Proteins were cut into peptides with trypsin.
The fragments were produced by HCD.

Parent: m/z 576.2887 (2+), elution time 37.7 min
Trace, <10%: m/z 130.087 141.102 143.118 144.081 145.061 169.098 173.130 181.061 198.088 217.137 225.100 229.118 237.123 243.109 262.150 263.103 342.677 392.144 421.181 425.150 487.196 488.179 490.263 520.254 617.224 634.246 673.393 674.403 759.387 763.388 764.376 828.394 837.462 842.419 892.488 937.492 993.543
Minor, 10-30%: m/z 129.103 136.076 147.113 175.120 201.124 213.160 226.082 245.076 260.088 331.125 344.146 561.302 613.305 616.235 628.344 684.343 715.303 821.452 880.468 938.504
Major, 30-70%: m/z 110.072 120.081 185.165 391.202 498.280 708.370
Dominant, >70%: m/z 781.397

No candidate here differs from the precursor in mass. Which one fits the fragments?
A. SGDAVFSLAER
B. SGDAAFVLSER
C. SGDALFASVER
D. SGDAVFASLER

C, SGDALFASVER. The number of matched b and y ions is 6 for A, 6 for B, 9 for C and 6 for D.

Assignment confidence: 0.99
Identified fragments: 120.081 F immonium, 708.370 y6, 260.088 b3, 175.120 y1, 561.302 y5, 821.452 y7, 331.125 b4, 145.061 b2, 490.263 y4, 892.488 y8
Apparently also in the isolation window: QNFDEVLVPADHVSR, 3+, precursor 575.96. Ions: 243.109 b2, 262.150 y2, 498.280 y4, 613.305 y5, 634.246 b5, 684.343 y6, 781.397 y7, 880.468 y8, 993.543 y9